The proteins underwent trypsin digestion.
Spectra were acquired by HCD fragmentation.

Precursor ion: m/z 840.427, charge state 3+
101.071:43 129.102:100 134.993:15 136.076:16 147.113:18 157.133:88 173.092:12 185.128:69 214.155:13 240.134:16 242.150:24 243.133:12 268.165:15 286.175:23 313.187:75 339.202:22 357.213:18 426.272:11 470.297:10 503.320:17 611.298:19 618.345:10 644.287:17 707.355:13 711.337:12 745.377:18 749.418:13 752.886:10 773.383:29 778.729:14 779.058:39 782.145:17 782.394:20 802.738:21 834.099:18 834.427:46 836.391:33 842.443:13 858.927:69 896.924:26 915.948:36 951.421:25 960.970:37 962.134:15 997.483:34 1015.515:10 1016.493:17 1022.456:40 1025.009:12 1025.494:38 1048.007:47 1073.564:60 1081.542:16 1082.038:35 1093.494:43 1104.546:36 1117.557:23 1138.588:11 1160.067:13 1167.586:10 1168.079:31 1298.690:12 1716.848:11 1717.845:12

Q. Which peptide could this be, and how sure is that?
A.
- LATALQ[+0.9840]KLEEAEKAADESERGMK | 0.99

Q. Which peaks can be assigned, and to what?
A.
129.102,y1-H2O
157.133,a2
185.128,b2
834.427,prec-H2O(3+)
1093.494,y10
1022.456,y9
779.058,y21(3+)
1025.494,y18(2+)
960.970,y17(2+)
1082.038,y19(2+)
836.391,y7
1168.079,y21(2+)
896.924,y16(2+)
951.421,y8
286.175,b3
1117.557,y20(2+)
339.202,b4-H2O
611.298,y11(2+)
357.213,b4
147.113,y1
1016.493,y18-H2O(2+)
268.165,b3-H2O
749.418,b14(2+)
707.355,y6
842.443,b16(2+)
711.337,y13(2+)
243.133,internal LQ[+0.9840]
173.092,internal AT
1298.690,b12
470.297,b5